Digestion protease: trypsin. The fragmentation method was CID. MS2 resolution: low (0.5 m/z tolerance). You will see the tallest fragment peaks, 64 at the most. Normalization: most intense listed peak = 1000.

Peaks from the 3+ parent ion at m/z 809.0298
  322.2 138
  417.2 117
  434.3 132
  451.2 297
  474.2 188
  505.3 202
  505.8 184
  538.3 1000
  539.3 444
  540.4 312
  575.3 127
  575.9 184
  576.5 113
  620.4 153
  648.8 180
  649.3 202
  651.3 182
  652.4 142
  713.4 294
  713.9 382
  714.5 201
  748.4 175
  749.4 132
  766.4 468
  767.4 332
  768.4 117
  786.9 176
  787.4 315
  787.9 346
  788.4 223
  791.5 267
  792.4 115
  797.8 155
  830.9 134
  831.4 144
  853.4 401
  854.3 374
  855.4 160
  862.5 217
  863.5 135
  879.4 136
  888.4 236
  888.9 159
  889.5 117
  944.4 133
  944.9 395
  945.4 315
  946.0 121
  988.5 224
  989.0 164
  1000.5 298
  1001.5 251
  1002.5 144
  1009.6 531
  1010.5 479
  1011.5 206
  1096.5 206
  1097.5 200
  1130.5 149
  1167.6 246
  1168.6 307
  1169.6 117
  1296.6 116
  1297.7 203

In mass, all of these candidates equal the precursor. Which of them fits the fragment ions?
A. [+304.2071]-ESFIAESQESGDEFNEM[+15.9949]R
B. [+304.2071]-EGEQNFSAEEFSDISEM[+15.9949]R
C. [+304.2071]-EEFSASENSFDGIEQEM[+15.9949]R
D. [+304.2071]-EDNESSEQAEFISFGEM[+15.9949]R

B
Matched b and y ions per candidate: 5 for A, 15 for B, 4 for C and 7 for D.

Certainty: almost certain, 99%
Ion assignments:
| m/z | ion |
|---|---|
| 322.2 | y2 |
| 451.2 | y3 |
| 538.3 | y4 |
| 651.3 | y5 |
| 766.4 | y6 |
| 853.4 | y7 |
| 1000.5 | y8 |
| 434.3 | b1 |
| 620.4 | b3 |
| 748.4 | b4 |
| 862.5 | b5 |
| 1009.6 | b6 |
| 1096.5 | b7 |
| 1167.6 | b8 |
| 1296.6 | b9 |
| 648.8 | b9++ |
| 713.4 | b10++ |
| 786.9 | b11++ |
| 888.4 | b13++ |
| 944.9 | b14++ |
| 539.3 | y4 isotope |
| 863.5 | b5 isotope |